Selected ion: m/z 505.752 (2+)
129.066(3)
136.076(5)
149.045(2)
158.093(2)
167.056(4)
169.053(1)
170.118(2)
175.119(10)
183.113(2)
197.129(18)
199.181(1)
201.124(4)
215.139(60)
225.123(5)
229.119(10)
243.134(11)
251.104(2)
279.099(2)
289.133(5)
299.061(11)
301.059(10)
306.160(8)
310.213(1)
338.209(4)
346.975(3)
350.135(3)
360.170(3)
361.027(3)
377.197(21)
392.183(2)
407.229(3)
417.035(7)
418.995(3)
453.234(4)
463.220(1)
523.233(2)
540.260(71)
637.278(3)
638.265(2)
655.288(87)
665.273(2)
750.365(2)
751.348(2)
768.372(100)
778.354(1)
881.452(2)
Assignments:
mz,ion
175.12,y1+
306.16,y2+
377.20,y3+
540.26,y4+
655.29,y5+
768.37,y6+
881.45,y7+
243.13,b2+
158.09,y1-NH3+
289.13,y2-NH3+
360.17,y3-NH3+
523.23,y4-NH3+
637.28,y5-H2O+
638.27,y5-NH3+
750.37,y6-H2O+
751.35,y6-NH3+
225.12,b2-H2O+
338.21,b3-H2O+
453.23,b4-H2O+
215.14,a2+
201.12,int(LD-CO)
229.12,int(LD)
251.10,int(DY-CO)
279.10,int(DY)
350.14,int(DYA)
392.18,int(LDY)
463.22,int(LDYA)
136.08,immonium Y
Plausible peptides:
- EILDYAMR (almost certain, 99%)
Chemical formula: C44H71N11O14S
Explained intensity: 85%
Bonds covered: 7 of 7
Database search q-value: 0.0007
Stretches of unproven order: none

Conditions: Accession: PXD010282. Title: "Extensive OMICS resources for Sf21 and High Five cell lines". Species in the dataset: Spodoptera frugiperda and Trichoplusia ni. Recorded for this sample: strain: High Five; material: cells; extract: tryptic peptides, high pH reversed-phase prefractionated; method: MaxQuant Andromeda peak list, HCD FTMS. The proteins were cleaved with trypsin. The software merged each recognised isotope cluster into one peak at charge 1.